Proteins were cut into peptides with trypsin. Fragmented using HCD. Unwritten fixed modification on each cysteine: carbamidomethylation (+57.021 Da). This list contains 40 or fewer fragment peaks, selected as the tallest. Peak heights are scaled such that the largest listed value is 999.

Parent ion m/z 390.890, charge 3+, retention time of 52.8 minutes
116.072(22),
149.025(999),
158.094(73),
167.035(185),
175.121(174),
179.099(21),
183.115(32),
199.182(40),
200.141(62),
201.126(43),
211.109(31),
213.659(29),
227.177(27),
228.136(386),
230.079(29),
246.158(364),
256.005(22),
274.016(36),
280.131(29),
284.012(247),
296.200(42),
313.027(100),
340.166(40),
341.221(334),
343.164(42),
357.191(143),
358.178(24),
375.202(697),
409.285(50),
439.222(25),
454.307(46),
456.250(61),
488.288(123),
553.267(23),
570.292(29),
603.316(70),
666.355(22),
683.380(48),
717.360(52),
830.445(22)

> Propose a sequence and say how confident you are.
INLLNDLEAR, near certain, 99%

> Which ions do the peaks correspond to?
- 375.202: y3
- 228.136: b2
- 246.158: y2
- 341.221: b3
- 175.121: y1
- 357.191: y3-18
- 488.288: y4
- 158.094: y1-17
- 603.316: y5
- 200.141: a2
- 456.250: internal LLND
- 717.360: y6
- 683.380: b6
- 454.307: b4
- 343.164: internal LND
- 199.182: internal LL-28
- 211.109: b2-17
- 230.079: internal ND
- 227.177: internal LL
- 358.178: y3-17
- 666.355: b6-17
- 830.445: y7
- 179.099: y3-18^2+

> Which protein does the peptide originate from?
Rab11 family-interacting protein 4 (RAB11FIP4, Q86YS3), residues 281 to 290.